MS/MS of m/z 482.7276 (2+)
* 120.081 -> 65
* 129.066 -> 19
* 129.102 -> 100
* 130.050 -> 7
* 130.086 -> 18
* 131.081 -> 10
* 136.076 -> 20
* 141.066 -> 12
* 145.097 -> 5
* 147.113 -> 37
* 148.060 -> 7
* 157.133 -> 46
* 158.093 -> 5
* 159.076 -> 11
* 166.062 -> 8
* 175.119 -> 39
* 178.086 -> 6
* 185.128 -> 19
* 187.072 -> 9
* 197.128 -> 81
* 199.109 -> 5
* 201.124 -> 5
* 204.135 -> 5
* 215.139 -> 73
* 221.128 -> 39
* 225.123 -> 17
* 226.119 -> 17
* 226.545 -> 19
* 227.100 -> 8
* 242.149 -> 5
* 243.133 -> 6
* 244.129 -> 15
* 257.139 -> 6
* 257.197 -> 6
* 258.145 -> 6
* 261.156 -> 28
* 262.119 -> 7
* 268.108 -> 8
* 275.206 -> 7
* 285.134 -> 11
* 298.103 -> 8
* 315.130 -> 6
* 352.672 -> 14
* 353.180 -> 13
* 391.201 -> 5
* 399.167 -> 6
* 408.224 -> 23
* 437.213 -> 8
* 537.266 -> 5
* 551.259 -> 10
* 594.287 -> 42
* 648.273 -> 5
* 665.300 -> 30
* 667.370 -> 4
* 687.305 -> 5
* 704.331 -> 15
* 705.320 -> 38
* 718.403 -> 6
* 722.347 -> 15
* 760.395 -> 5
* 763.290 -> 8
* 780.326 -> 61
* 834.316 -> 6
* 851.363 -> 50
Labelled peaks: 175.119 y1 +R | 437.213 y3 +FD | 551.259 y4 +N | 665.300 y5 +N | 780.326 y6 +D | 851.363 y7 +A | 185.128 b2 +LA | 158.093 y1-NH3 | 648.273 y5-NH3 | 157.133 a2 | 120.081 imm(F)
Candidate: LADNNFDR
Reliability: 0.99
Modified residues: none
Molecular formula: C40H61N13O15
Intensity explained: 28%
Bonds covered: 6 of 7
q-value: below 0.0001
Protein's organism: Fervidobacterium pennivorans
Specificity: one end was not made by the enzyme
Residues whose order the peaks leave open: F6-D7

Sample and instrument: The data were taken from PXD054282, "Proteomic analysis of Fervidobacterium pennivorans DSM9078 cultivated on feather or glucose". The sample analysed here came from Fervidobacterium pennivorans DSM 9078. Cleavage enzyme: trypsin. Instrument = Orbitrap Exploris 480.